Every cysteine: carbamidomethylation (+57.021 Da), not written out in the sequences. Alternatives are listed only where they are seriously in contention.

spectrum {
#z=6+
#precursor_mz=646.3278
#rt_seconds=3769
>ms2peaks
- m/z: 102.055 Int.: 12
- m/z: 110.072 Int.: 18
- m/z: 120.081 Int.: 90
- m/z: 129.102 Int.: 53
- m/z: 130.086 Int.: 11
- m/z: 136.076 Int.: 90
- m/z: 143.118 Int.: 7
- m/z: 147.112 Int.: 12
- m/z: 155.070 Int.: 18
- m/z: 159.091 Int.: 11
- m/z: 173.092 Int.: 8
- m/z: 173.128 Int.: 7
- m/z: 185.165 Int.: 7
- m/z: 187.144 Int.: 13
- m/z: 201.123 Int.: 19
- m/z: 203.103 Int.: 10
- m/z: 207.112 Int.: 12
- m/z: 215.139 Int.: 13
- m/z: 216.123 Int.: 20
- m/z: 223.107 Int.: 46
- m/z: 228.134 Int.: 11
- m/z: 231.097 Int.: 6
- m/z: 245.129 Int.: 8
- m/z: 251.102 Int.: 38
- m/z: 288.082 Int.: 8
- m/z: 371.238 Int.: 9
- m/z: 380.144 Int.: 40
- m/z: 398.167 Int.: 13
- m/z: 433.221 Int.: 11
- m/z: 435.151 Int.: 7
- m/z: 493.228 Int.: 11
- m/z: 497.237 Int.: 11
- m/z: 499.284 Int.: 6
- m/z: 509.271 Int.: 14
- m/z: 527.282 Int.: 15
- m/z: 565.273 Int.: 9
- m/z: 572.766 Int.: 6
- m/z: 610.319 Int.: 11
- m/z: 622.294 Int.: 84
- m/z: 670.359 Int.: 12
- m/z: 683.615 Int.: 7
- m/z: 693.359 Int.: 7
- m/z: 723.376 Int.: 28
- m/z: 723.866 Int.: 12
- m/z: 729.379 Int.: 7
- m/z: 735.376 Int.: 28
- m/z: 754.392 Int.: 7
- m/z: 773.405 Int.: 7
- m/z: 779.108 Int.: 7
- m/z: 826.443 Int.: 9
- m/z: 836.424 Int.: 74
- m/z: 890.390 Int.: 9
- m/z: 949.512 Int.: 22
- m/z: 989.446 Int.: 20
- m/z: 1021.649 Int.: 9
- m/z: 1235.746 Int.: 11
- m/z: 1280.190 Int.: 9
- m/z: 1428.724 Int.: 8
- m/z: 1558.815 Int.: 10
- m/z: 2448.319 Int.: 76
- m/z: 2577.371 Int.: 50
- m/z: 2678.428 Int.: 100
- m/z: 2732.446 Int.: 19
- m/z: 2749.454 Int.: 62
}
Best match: EALNVFGDDYATEDGTGVRDYIHVVDLAKGHIAALK
Confidence: low
Neutral mass: 3871.923 Da
Annotation: 102.055 a1; 110.072 immonium H; 120.081 immonium F; 129.102 y1-H2O; 130.086 y1-NH3; 136.076 immonium Y; 147.112 y1; 173.092 a2; 203.103 internal TE-CO; 228.134 internal LN; 231.097 internal TE; 288.082 internal GDD; 435.151 internal FGDD; 499.284 a5; 509.271 b5-H2O; 527.282 b5; 1021.649 y10; 1235.746 y12; 1280.190 y24-H2O++; 2448.319 y23; 2577.371 y24; 2678.428 y25; 2732.446 y26-NH3; 2749.454 y26

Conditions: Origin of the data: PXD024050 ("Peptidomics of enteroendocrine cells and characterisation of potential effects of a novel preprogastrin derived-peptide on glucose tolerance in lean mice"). The origin of the sample is Mus musculus. Peptides were produced with trypsin as the protease. What were the spectra measured on? Q Exactive.